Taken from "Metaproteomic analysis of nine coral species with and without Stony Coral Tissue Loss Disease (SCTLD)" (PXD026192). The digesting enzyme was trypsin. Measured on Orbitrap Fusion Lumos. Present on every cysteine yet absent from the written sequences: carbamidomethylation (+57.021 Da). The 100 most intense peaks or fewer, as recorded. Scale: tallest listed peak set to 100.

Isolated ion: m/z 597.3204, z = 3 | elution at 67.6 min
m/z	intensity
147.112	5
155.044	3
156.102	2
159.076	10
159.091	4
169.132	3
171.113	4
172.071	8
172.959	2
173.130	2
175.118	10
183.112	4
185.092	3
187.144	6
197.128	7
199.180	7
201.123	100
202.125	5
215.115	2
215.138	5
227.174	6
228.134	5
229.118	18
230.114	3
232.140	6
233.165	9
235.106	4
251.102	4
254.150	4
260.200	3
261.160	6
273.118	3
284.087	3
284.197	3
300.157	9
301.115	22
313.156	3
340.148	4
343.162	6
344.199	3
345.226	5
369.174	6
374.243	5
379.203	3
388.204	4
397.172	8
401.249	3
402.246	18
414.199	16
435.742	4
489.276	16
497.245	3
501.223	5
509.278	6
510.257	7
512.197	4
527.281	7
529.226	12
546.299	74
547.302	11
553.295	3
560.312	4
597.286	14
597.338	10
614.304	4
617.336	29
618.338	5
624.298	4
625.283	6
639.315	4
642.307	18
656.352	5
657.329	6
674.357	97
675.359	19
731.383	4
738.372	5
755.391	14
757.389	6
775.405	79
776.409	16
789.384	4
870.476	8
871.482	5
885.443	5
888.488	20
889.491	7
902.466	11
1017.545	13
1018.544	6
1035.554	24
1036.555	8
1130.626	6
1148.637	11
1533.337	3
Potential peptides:
1. DINGEIIFLTGAGSGLGR: 99%
Elemental formula: C78H128N22O26; Monoisotopic mass: 1788.9370 Da; Error: +1.3 ppm; Cleavages seen: 15 of 17; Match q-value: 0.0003
Peak identities:
| m/z | ion |
|---|---|
| 175.118 | y1 |
| 232.140 | y2 |
| 345.226 | y3 |
| 402.246 | y4 |
| 489.276 | y5 |
| 546.299 | y6 |
| 617.336 | y7 |
| 674.357 | y8 |
| 775.405 | y9 |
| 388.204 | y9++ |
| 888.488 | y10 |
| 1035.554 | y11 |
| 1148.637 | y12 |
| 229.118 | b2 |
| 343.162 | b3 |
| 529.226 | b5 |
| 642.307 | b6 |
| 755.391 | b7 |
| 902.466 | b8 |
| 215.115 | y2-NH3 |
| 656.352 | y8-H2O |
| 657.329 | y8-NH3 |
| 757.389 | y9-H2O |
| 379.203 | y9-H2O++ |
| 870.476 | y10-H2O |
| 435.742 | y10-H2O++ |
| 1017.545 | y11-H2O |
| 509.278 | y11-H2O++ |
| 1130.626 | y12-H2O |
| 512.197 | b5-NH3 |
| 624.298 | b6-H2O |
| 625.283 | b6-NH3 |
| 738.372 | b7-NH3 |
| 885.443 | b8-NH3 |
| 201.123 | a2 |
| 159.076 | internal TG |
| 171.113 | internal GL |
| 172.071 | internal NG |
| 187.144 | internal LT-CO |
| 197.128 | internal LT-H2O |
| 199.180 | internal II-CO |
| 215.138 | internal LT |
| 227.174 | internal II |
| 228.134 | internal IN |
| 230.114 | internal TGA |
| 233.165 | internal IF-CO |
| 261.160 | internal IF |
| 273.118 | internal GAGS |
| 300.157 | internal GEI |
| 301.115 | internal NGE |
| 374.243 | internal IIF |
| 414.199 | internal INGE |
| 202.125 | a2 isotope |
| 547.302 | y6 isotope |
| 618.338 | y7 isotope |
| 675.359 | y8 isotope |
| 776.409 | y9 isotope |
| 871.482 | y10-H2O isotope |
| 889.491 | y10 isotope |
| 1018.544 | y11-H2O isotope |
| 1036.555 | y11 isotope |